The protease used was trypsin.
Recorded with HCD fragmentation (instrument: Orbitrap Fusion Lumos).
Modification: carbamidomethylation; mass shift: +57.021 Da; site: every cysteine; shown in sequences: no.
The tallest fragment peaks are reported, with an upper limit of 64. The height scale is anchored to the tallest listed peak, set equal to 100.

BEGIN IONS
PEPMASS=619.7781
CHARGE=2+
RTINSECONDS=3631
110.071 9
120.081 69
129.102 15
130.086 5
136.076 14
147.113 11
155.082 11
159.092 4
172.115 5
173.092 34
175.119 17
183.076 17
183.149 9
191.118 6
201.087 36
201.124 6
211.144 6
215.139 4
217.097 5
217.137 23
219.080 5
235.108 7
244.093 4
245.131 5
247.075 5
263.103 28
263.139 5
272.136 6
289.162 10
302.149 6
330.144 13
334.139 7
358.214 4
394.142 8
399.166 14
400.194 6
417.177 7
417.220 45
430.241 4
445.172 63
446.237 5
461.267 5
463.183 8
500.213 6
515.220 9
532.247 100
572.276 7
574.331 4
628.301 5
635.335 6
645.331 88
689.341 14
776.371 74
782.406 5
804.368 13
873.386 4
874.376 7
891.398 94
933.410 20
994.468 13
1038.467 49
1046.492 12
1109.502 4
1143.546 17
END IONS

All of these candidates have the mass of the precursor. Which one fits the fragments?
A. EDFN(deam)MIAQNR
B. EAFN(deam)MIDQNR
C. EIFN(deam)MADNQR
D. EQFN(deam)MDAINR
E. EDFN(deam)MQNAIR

Select B (EAFN(deam)MIDQNR). Count the b and y ions that match: 5 for A, 11 for B, 5 for C, 3 for D and 3 for E.

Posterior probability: 99%
Explained peaks: 120.081 immonium F; 173.092 a2; 175.119 y1; 183.076 b2-H2O; 201.087 b2; 217.137 int. MI-CO; 219.080 int. N(deam)M-CO; 235.108 int. FN(deam)-CO; 244.093 int. DQ; 245.131 int. MI; 247.075 int. N(deam)M; 263.103 int. FN(deam); 272.136 y2-NH3; 289.162 y2; 330.144 b3-H2O; 334.139 int. AFN(deam); 394.142 int. FN(deam)M; 400.194 y3-NH3; 417.220 y3; 445.172 b4-H2O; 463.183 b4; 515.220 y4-NH3; 532.247 y4; 628.301 y5-NH3; 645.331 y5; 776.371 y6; 873.386 y7-H2O; 874.376 y7-NH3; 891.398 y7; 1038.467 y8; 1109.502 y9